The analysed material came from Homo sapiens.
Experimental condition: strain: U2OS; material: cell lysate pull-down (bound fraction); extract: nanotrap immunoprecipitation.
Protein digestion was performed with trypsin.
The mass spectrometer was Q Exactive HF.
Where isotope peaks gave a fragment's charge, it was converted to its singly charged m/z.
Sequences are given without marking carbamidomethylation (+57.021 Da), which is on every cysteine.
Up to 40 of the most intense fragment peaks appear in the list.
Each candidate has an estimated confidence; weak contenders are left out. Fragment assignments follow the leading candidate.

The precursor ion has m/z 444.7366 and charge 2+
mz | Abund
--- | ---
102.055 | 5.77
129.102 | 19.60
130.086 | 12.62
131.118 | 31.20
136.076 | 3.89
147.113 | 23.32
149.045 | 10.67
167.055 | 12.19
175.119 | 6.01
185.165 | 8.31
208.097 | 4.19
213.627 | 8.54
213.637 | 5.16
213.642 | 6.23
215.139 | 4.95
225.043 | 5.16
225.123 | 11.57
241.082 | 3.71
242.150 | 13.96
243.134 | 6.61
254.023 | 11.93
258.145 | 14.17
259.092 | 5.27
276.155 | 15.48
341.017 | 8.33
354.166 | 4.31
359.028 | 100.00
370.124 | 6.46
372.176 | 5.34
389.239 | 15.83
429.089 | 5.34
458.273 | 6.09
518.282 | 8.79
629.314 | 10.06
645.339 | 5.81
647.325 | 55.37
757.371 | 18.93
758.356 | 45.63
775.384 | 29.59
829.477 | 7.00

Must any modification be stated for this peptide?
No reportable modification.

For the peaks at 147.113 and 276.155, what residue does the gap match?
The two peaks differ by 129.042; this matches glutamate (E), residue mass 129.043.

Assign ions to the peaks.
147.11	y1
276.16	y2
389.24	y3
518.28	y4
647.33	y5
775.38	y6
242.15	b2
129.10	y1-18
130.09	y1-17
258.15	y2-18
629.31	y5-18
757.37	y6-18
758.36	y6-17
225.12	b2-17
354.17	b3-17
215.14	internal-EL-28
241.08	internal-EE-18
243.13	internal-EL
259.09	internal-EE
372.18	internal-EEL
102.06	Imm-E

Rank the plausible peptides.
IQEELEK
Est. probability: 0.85
Lower-ranked matches: LQEELEK, probability 0.10

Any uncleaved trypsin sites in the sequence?
No.

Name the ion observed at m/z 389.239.
Identity of m/z 389.239: y3 - the last 3 residues (LEK), charge 1+.

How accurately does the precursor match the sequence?
Using the theoretical m/z of 444.7373, one obtains an error of -1.5 ppm.